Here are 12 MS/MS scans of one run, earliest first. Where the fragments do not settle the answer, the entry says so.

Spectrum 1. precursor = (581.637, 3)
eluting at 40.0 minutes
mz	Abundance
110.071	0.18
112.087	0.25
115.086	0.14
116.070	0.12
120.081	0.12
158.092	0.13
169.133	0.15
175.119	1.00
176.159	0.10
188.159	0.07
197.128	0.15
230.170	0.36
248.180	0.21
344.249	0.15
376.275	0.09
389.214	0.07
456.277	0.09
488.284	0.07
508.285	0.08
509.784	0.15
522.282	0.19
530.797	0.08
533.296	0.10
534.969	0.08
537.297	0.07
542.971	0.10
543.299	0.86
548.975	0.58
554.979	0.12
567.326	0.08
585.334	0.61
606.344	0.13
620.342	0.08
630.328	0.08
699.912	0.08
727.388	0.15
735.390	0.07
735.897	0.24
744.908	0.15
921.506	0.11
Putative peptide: (+229.16)-RS(+79.97)FSSQRPVVDR
Certainty: 35%
Other candidates: (+229.16)-RSFSS(+79.97)QRPVVDR 30%; (+229.16)-RSFS(+79.97)SQRPVVDR 30%
Positional isomers that this scan does not fully resolve.
Peak annotations for the first candidate:
y1 +R: 175.119
y3 +VD: 389.214
y4 +V: 488.284
y5 +P: 585.334
y9(2+): 522.282
y1-NH3: 158.092
y5-H2O: 567.326
y11-H3PO4(2+): 630.328
b7-H3PO4(2+): 530.797
b11-H3PO4(2+): 735.897
prec-H3PO4(3+): 548.975
internal-PV-CO: 169.133
internal-PV: 197.128
imm(R-NH3): 112.087
imm(F): 120.081
tag ion: 230.170

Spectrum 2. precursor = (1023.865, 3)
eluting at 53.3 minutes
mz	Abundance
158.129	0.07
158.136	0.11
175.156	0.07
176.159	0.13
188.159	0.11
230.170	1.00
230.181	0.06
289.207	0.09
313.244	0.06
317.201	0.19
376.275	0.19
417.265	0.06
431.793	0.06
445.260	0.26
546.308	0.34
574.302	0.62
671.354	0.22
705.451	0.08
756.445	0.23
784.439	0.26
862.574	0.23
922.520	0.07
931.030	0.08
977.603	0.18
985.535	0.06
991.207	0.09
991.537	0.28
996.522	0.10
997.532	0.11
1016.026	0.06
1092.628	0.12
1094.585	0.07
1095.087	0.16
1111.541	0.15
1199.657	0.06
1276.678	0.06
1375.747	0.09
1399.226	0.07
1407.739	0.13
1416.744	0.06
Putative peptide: (+229.16)-SQEPIPDDQK(+229.16)VS(+79.97)DDDK(+229.16)EK(+229.16)
Certainty: 99%
Molecular formula: C117[13C]16H218N27[15N]4O48P; Backbone bonds with an ion: 11 of 17
Peak annotations:
y1 +K(+229.16): 376.275
y3 +K(+229.16)E: 862.574
y3(2+): 431.793
y4 +D: 977.603
y5 +D: 1092.628
b1 +(+229.16)-S: 317.201
b2 +Q: 445.260
b3 +E: 574.302
b4 +P: 671.354
b5 +I: 784.439
b7 +PD: 996.522
b8 +D: 1111.541
y7-H3PO4: 1276.678
y8-H3PO4: 1375.747
y10-H3PO4(2+): 931.030
y13-H3PO4(2+): 1094.585
y15-H3PO4(2+): 1199.657
a1: 289.207
a2: 417.265
a3: 546.308
a5: 756.445
prec-H3PO4(3+): 991.207
tag ion: 230.170
prec-H3PO4(3+)+i: 991.537
b7+i: 997.532
y13-H3PO4(2+)+i: 1095.087

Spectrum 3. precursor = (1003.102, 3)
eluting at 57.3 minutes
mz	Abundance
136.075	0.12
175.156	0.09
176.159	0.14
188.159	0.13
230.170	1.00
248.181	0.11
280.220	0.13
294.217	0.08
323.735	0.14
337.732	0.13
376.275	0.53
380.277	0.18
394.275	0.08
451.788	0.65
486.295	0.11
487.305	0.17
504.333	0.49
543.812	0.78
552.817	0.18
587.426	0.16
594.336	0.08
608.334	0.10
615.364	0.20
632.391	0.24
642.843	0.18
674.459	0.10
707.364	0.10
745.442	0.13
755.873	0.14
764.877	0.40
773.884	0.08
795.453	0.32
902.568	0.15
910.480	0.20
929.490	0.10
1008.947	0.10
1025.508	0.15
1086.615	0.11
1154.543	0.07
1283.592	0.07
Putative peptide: (+229.16)-K(+229.16)SLDS(+79.97)DES(+79.97)EDEEDDYQQK(+229.16)
Certainty: 99%
Molecular formula: C110[13C]12H192N25[15N]3O55P2; Backbone bonds with an ion: 12 of 17
Peak annotations:
y1 +K(+229.16): 376.275
y2 +Q: 504.333
y3 +Q: 632.391
y4 +Y: 795.453
y5 +D: 910.480
y6 +D: 1025.508
y7 +E: 1154.543
y8 +E: 1283.592
b1 +(+229.16)-K(+229.16): 587.426
b1(2+): 294.217
b2 +S: 674.459
b2(2+): 337.732
b3(2+) +L: 394.275
b4 +D: 902.568
b4(2+): 451.788
y2-NH3: 487.305
y3-NH3: 615.364
b5-H3PO4(2+): 486.295
b6-H3PO4: 1086.615
b6-H3PO4(2+): 543.812
b7-H3PO4(2+): 608.334
imm(Y): 136.075
tag ion: 230.170

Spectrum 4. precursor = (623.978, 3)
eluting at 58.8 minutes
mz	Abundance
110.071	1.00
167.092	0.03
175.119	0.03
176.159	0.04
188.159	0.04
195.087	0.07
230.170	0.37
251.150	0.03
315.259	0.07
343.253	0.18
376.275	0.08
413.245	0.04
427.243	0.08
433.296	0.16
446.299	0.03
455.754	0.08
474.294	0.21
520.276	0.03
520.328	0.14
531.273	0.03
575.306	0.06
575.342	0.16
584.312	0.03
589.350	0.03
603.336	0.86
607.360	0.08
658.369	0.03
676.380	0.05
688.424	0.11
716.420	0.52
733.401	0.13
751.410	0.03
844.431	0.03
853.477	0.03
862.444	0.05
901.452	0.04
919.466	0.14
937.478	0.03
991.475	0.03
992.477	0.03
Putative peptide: (+229.16)-LMELHGEGS(+79.97)SSGK(+229.16)
Certainty: 90%
Other candidates: (+229.16)-LMELHGEGSS(+79.97)SGK(+229.16) 5%
Positional isomers that this scan does not fully resolve.
Molecular formula: C70[13C]8H131N18[15N]2O28PS; Backbone bonds with an ion: 11 of 12
Peak annotations for the first candidate:
y1 +K(+229.16): 376.275
y2 +G: 433.296
y3 +S: 520.328
y4 +S: 607.360
b1 +(+229.16)-L: 343.253
b2 +M: 474.294
b3 +E: 603.336
b4 +L: 716.420
b5 +H: 853.477
b5(2+): 427.243
b6(2+) +G: 455.754
b7(2+) +E: 520.276
y4-H2O: 589.350
y5-H3PO4: 676.380
y6-H3PO4: 733.401
y7-H3PO4: 862.444
y8-H3PO4: 919.466
a1: 315.259
a2: 446.299
a3: 575.342
a4: 688.424
internal-HG-CO: 167.092
internal-HG: 195.087
internal-LH: 251.150
imm(H): 110.071
tag ion: 230.170

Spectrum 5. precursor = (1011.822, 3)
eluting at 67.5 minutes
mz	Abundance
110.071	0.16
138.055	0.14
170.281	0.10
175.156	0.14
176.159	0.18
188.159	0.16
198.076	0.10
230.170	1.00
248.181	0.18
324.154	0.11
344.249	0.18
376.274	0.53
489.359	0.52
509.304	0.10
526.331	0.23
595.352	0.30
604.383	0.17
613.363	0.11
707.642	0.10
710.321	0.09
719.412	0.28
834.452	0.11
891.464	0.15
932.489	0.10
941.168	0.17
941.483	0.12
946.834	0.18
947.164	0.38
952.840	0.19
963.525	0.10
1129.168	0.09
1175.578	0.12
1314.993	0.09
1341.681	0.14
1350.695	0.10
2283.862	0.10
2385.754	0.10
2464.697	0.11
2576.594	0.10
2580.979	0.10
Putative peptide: (+229.16)-RGTS(+79.97)PRPPEGGLGYS(+79.97)QLGDDDLK(+229.16)
Certainty: 35%
Other candidates: (+229.16)-RGTSPRPPEGGLGY(+79.97)S(+79.97)QLGDDDLK(+229.16) 20%; (+229.16)-RGTS(+79.97)PRPPEGGLGY(+79.97)SQLGDDDLK(+229.16) 20%; (+229.16)-RGT(+79.97)SPRPPEGGLGYS(+79.97)QLGDDDLK(+229.16) 10%; none of these 15%
Positional isomers that this scan does not fully resolve.
Peak annotations for the first candidate:
y1 +K(+229.16): 376.274
y2 +L: 489.359
y3 +D: 604.383
y4 +D: 719.412
y5 +D: 834.452
y6 +G: 891.464
b3-H2O: 526.331
b4-H3PO4: 613.363
internal-PPE: 324.154
tag ion: 230.170

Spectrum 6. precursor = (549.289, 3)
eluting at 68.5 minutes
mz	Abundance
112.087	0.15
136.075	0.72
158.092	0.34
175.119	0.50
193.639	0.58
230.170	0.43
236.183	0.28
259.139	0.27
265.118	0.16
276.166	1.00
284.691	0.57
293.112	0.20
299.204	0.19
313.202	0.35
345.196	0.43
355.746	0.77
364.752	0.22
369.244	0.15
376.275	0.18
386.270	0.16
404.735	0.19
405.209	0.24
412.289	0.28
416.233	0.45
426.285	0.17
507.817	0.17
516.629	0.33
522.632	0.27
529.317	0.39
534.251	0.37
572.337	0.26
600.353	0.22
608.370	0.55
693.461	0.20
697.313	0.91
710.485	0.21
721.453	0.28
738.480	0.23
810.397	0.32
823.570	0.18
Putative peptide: (+229.16)-RIS(+79.97)GLIYEETR
Certainty: 95%
Molecular formula: C66[13C]4H118N18[15N]O24P; Backbone bonds with an ion: 7 of 10
Peak annotations:
y1 +R: 175.119
y2 +T: 276.166
y3 +E: 405.209
y4 +E: 534.251
y5 +Y: 697.313
y6 +I: 810.397
b1 +(+229.16)-R: 386.270
b1(2+): 193.639
y1-NH3: 158.092
y2-NH3: 259.139
b3-H3PO4(2+): 284.691
b4-H3PO4(2+): 313.202
b5-H3PO4: 738.480
b6-H3PO4(2+): 426.285
b7-H3PO4(2+): 507.817
b8-H3PO4(2+): 572.337
prec-H3PO4(3+): 516.629
internal-YE-CO: 265.118
internal-YE: 293.112
imm(R-NH3): 112.087
imm(Y): 136.075
tag ion: 230.170

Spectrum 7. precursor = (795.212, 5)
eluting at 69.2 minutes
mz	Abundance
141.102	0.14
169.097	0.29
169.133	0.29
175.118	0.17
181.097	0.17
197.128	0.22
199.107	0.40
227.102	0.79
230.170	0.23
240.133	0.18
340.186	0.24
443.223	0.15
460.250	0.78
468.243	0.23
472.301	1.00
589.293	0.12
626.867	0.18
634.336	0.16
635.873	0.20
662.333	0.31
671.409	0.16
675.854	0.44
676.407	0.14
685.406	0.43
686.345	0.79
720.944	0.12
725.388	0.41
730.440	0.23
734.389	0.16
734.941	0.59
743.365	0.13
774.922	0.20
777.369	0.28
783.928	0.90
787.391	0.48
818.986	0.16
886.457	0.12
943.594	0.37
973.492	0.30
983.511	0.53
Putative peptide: (+229.16)-SSVK(+229.16)T(+79.97)PETVVPAAPELQPSTSTDQPVTPEPTSR
Certainty: 60%
Other candidates: (+229.16)-SS(+79.97)VK(+229.16)TPETVVPAAPELQPSTSTDQPVTPEPTSR 15%; (+229.16)-S(+79.97)SVK(+229.16)TPETVVPAAPELQPSTSTDQPVTPEPTSR 10%
Positional isomers that this scan does not fully resolve.
Peak annotations for the first candidate:
y1 +R: 175.118
y4 +PTS: 460.250
y5 +E: 589.293
y6 +P: 686.345
y7 +T: 787.391
y8 +V: 886.457
y9 +P: 983.511
b7(2+): 634.336
b9(2+) +TV: 734.389
b10(2+) +V: 783.928
y4-NH3: 443.223
b5-H3PO4: 943.594
b5-H3PO4(2+): 472.301
b8-H3PO4(2+): 635.873
b8-H2O(2+): 675.854
b9-H3PO4(2+): 685.406
b9-H2O(2+): 725.388
b10-H3PO4(2+): 734.941
b10-H2O(2+): 774.922
b12-H3PO4(2+): 818.986
internal-PA-CO: 141.102
internal-PA: 169.097
internal-VP-CO: 169.133
internal-TP-H2O: 181.097
internal-VP: 197.128
internal-TP: 199.107
internal-PE: 227.102
internal-PAA: 240.133
internal-PEL: 340.186
internal-PELQ: 468.243
tag ion: 230.170

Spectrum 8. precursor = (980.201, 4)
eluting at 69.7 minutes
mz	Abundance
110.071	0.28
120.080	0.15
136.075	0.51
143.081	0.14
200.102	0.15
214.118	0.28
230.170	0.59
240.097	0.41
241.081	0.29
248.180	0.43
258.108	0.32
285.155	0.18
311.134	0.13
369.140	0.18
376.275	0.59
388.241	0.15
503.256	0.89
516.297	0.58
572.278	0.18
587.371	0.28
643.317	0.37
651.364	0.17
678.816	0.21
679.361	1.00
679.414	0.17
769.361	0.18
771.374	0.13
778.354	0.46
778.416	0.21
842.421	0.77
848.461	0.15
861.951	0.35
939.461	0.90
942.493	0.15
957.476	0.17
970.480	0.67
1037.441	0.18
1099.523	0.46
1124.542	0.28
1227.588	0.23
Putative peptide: (+229.16)-ASQYYQEQEQAAAAAAAASTQAQQGQPAQAS(+79.97)PSSGR
Certainty: 90%
Molecular formula: C156[13C]4H251N49[15N]O63P; Backbone bonds with an ion: 9 of 35
Peak annotations:
y5: 503.256
y10: 1037.441
b2 +(+229.16)-AS: 388.241
b3 +Q: 516.297
b4 +Y: 679.361
b5 +Y: 842.421
b6 +Q: 970.480
b7 +E: 1099.523
b8 +Q: 1227.588
y6-H3PO4: 572.278
y7-H3PO4: 643.317
y8-H3PO4: 771.374
y10-H3PO4: 939.461
y12-H3PO4: 1124.542
a4: 651.364
a6: 942.493
internal-AA: 143.081
internal-QA: 200.102
internal-AAA: 214.118
internal-QE-H2O: 240.097
internal-QE: 258.108
internal-AAAA: 285.155
imm(Y): 136.075
tag ion: 230.170

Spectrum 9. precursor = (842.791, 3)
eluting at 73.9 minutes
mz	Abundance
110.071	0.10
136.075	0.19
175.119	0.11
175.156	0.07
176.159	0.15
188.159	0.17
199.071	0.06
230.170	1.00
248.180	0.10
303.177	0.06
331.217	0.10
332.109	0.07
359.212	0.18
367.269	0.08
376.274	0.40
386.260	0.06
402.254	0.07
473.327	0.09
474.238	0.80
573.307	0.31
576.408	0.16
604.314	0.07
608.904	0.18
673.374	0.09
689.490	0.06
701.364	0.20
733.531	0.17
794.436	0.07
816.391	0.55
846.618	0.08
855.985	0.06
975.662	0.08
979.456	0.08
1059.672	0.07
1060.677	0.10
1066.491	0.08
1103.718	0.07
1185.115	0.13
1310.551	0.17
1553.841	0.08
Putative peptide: (+229.16)-EDVQDYSEDLQEIK(+229.16)K(+229.16)
Certainty: 99%
Molecular formula: C102[13C]12H183N22[15N]3O38; Backbone bonds with an ion: 13 of 14
Peak annotations:
y1 +K(+229.16): 376.274
y2 +K(+229.16): 733.531
y2(2+): 367.269
y3 +I: 846.618
y4 +E: 975.662
y5 +Q: 1103.718
y6(2+) +L: 608.904
y10(2+): 855.985
b1 +(+229.16)-E: 359.212
b2 +D: 474.238
b3 +V: 573.307
b4 +Q: 701.364
b5 +D: 816.391
b6 +Y: 979.456
b7 +S: 1066.491
b9 +ED: 1310.551
a1: 331.217
a4: 673.374
internal-SED: 332.109
imm(Y): 136.075
tag ion: 230.170

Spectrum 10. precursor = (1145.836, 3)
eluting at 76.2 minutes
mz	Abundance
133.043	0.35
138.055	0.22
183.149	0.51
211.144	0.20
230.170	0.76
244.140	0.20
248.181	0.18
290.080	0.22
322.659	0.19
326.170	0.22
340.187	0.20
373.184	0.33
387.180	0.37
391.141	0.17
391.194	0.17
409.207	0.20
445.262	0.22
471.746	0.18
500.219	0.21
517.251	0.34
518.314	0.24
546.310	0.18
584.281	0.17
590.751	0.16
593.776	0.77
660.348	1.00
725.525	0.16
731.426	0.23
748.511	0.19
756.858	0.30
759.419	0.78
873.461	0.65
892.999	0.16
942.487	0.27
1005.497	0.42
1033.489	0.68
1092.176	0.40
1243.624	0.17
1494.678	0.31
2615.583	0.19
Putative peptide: (+229.16)-TNTNVNC(+57.02)PIEC(+57.02)FM(+15.99)PLDVQADREDS(+79.97)RE
Certainty: 90%
Molecular formula: C134[13C]4H221N39[15N]O54PS3; Backbone bonds with an ion: 7 of 25
Peak annotations:
b2 +(+229.16)-TN: 445.262
b3 +T: 546.310
b4 +N: 660.348
b5 +V: 759.419
b6 +N: 873.461
b7 +C(+57.02): 1033.489
b9 +PI: 1243.624
y3-H3PO4: 373.184
y6-H3PO4(2+): 387.180
y10-H3PO4(2+): 593.776
a3: 518.314
a5: 731.426
a7: 1005.497
internal-PI-CO: 183.149
internal-PI: 211.144
internal-EC(+57.02): 290.080
internal-PLD: 326.170
internal-PIE: 340.187
internal-C(+57.02)PIE: 500.219
imm(C(cam)): 133.043
tag ion: 230.170

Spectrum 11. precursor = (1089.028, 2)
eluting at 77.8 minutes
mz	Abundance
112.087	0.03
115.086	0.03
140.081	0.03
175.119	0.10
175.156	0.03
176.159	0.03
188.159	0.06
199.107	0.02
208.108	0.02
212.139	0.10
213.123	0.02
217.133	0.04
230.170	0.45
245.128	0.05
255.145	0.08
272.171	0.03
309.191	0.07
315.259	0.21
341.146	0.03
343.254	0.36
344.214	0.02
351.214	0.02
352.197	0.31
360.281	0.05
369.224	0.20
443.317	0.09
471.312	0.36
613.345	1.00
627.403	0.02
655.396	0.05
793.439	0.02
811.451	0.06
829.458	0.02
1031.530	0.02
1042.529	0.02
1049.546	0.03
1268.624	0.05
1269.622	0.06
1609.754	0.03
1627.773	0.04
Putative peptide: (+229.16)-LQPSSS(+79.97)PENSLDPFPPR
Certainty: 70%
Other candidates: (+229.16)-LQPSS(+79.97)SPENSLDPFPPR 25%
Positional isomers that this scan does not fully resolve.
Peak annotations for the first candidate:
y1 +R: 175.119
y2 +P: 272.171
y3 +P: 369.224
y5 +PF: 613.345
y9: 1042.529
y11 +PE: 1268.624
b1 +(+229.16)-L: 343.254
b2 +Q: 471.312
b4 +PS: 655.396
y2-NH3: 255.145
y3-H2O: 351.214
y3-NH3: 352.197
b6-H3PO4: 811.451
a1: 315.259
a2: 443.317
a4: 627.403
internal-PF-CO: 217.133
internal-PF: 245.128
internal-PEN: 341.146
imm(R-NH3): 112.087
tag ion: 230.170
y11+i: 1269.622

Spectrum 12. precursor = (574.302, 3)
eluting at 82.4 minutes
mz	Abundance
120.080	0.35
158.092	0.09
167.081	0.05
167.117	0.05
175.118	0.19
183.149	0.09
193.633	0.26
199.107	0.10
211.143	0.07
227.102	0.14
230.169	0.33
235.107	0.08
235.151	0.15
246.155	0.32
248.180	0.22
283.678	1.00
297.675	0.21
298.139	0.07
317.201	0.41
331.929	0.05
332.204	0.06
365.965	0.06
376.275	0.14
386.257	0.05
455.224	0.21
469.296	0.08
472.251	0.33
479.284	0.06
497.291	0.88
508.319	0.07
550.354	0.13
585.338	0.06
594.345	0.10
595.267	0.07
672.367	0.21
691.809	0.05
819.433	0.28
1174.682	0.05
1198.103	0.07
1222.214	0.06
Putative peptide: (+229.16)-SPT(+79.97)PPLFSLPEAR
Certainty: 98%
Molecular formula: C73[13C]4H123N17[15N]O24P; Backbone bonds with an ion: 8 of 12
Peak annotations:
y1 +R: 175.118
y2 +A: 246.155
y4 +PE: 472.251
y5 +L: 585.338
y6 +S: 672.367
y7 +F: 819.433
b1 +(+229.16)-S: 317.201
b3 +PT(+79.97): 595.267
y1-NH3: 158.092
y4-NH3: 455.224
b3-H3PO4: 497.291
b4-H3PO4: 594.345
a2: 386.257
internal-PL-CO: 183.149
internal-PE-CO: 199.107
internal-PL: 211.143
internal-PE: 227.102
internal-FS: 235.107
internal-PEA: 298.139
imm(F): 120.080
tag ion: 230.169

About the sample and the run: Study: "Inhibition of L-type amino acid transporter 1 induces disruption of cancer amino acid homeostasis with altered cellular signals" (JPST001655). Species of origin: Homo sapiens. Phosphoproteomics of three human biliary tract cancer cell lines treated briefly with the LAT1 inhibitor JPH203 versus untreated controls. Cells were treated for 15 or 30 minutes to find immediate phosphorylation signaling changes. Sample conditions: material: biliary tract cancer cells; strain: KKU-100; time: 30 min; extract: Fe(III)-IMAC phosphopeptide enrichment. The proteins had been digested by trypsin. MS used: Q Exactive.